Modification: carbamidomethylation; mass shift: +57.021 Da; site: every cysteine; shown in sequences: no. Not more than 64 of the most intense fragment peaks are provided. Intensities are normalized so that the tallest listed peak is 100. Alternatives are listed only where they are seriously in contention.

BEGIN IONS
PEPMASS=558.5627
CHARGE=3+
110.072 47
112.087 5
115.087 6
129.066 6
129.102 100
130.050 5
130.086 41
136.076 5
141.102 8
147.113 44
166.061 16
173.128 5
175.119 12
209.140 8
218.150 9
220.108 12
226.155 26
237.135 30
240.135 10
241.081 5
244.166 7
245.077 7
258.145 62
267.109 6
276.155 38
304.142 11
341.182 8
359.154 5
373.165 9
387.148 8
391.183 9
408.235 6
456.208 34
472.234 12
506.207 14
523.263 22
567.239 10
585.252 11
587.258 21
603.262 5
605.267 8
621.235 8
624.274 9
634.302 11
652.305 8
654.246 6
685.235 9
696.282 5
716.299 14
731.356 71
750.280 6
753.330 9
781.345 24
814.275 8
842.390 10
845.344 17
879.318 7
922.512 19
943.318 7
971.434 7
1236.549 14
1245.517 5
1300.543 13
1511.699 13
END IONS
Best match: RM(+15.99)S(+79.97)VDEEPKDDEK
How sure: secure, 99%
Other candidates: -
Molecular formula: C63H105N18O31PS | Share of listed intensity explained: 64% | Bonds covered: 9 of 12 | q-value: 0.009 | Protein's organism: Spodoptera frugiperda | Precursor neutral mass: 1672.666 Da
Labelled peaks:
y1-H2O 129.10
y6 731.36
y2-H2O 258.15
y1 147.11
y1-NH3 130.09
y2 276.16
internal PKDD 456.21
internal PK 226.16
b5-H3PO4 587.26
b7-H3PO4 845.34
y4 506.21
b6-H3PO4 716.30
b11-H3PO4 1300.54
b4-H3PO4 472.23
internal PKDDE 585.25
b2 304.14
y5 634.30
y7-H2O 842.39
y3 391.18
b3-H3PO4 373.17
b5 685.24
b5-CH4SO 621.24
internal PKD 341.18
b6 814.28
internal DE 245.08
b7-CH4SO 879.32
y8-H2O 971.43
b7 943.32
y12-H2O 2+ 750.28
imm R-NH3 112.09
internal KDD 359.15

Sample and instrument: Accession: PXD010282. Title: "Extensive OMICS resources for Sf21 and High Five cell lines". Organisms in this study: Spodoptera frugiperda and Trichoplusia ni. Experimental condition: strain: Sf21; material: cells; extract: tryptic peptides, high pH reversed-phase prefractionated; method: MaxQuant Andromeda peak list, HCD FTMS. Digested with trypsin. These are deconvoluted peaks, so an ion of higher charge, the precursor included, can appear at its 1+ m/z.